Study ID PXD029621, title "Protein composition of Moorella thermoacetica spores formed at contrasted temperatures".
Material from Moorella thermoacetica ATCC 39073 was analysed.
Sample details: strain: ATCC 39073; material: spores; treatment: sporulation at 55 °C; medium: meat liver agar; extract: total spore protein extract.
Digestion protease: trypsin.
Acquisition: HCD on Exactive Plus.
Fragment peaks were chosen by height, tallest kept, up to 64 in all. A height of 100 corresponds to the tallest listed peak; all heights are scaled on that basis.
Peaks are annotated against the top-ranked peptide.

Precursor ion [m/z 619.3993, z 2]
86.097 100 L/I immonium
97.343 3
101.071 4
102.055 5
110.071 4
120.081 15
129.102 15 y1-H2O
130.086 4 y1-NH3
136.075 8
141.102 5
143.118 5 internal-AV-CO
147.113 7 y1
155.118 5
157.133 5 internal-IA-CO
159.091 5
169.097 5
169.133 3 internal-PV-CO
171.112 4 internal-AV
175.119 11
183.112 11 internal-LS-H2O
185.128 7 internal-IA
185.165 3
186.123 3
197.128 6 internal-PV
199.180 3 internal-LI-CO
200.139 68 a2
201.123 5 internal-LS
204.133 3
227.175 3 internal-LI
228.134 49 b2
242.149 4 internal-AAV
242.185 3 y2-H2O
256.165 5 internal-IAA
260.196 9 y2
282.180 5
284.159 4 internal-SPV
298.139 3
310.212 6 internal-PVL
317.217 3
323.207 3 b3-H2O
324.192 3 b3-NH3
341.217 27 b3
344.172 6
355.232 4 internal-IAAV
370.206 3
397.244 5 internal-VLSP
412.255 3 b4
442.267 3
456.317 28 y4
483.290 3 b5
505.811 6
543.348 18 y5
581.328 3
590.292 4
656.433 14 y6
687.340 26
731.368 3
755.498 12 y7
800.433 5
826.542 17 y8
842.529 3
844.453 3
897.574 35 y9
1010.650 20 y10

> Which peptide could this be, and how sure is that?
NLIAAVLSPVLK - 0.99